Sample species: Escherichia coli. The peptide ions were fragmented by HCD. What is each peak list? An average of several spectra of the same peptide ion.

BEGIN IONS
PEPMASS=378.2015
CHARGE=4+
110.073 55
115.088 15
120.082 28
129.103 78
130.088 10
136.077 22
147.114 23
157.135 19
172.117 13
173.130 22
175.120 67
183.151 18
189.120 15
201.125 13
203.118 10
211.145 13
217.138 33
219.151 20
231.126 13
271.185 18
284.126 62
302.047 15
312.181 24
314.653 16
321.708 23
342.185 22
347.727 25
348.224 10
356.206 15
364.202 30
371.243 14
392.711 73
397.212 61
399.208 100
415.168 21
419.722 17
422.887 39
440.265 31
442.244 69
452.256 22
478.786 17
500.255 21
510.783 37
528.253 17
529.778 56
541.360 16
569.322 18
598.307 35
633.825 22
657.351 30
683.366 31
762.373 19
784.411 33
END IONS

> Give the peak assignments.
392.711 y6²⁺, 442.244 y7²⁺, 175.120 y1, 284.126 PAD internal, 397.212 b4, 110.073 imm. H, 784.411 y6, 683.366 y5, 312.181 y2, 342.185 y5²⁺, 500.255 a5, 415.168 PADM internal, 183.151 a2, 569.322 y4, 528.253 b5, 211.145 b2

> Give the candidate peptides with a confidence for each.
LPADMVVTNEKHR
Conf.: confident
Lower-ranked matches: none found

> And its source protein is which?
Periplasmic nitrate reductase (napA, P33937), residues 427 to 439.

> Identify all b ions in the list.
b2, b4 and b5.